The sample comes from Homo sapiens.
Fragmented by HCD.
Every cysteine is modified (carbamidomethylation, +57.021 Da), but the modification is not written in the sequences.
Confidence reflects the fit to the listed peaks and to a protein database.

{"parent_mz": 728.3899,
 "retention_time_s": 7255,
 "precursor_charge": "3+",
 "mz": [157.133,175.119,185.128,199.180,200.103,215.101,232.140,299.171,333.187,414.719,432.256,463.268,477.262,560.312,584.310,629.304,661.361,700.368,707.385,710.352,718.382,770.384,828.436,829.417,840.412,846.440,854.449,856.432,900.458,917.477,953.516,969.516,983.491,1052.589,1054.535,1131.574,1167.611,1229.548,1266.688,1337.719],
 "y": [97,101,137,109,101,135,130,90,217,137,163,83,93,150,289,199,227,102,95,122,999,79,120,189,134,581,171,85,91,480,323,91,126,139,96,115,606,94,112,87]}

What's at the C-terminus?
Arginine (R)

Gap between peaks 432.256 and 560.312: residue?
The match is glutamine (Q): gap 128.056, residue mass 128.059.

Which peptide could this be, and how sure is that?
IANVAHTFVVDVAQGTQVTGR
Estimated confidence: confident

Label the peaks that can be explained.
157.133 = a2+, 175.119 = y1+, 185.128 = b2+, 200.103 = int. AQ, 215.101 = int. VD, 232.140 = y2+, 299.171 = b3+, 333.187 = y3+, 414.719 = y8-H2O++, 432.256 = y4+, 477.262 = b9++, 560.312 = y5+, 584.310 = b11++, 661.361 = y6+, 700.368 = y7-H2O+, 707.385 = b7+, 718.382 = y7+, 828.436 = y8-H2O+, 829.417 = y8-NH3+, 846.440 = y8+, 854.449 = b8+, 900.458 = y9-NH3+, 917.477 = y9+, 953.516 = b9+, 1052.589 = b10+, 1131.574 = y11+, 1167.611 = b11+, 1266.688 = b12+, 1337.719 = b13+

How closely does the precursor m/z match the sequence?
theoretical_mz=728.3904; error=-0.7 ppm.

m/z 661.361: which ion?
What appears at m/z 661.361 is y6+, namely the last 6 residues (TQVTGR), charge 1+.

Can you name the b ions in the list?
b2, b3, b7, b8, b9, b10, b11, b12 and b13.

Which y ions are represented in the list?
y1, y2, y3, y4, y5, y6, y7, y8, y9 and y11.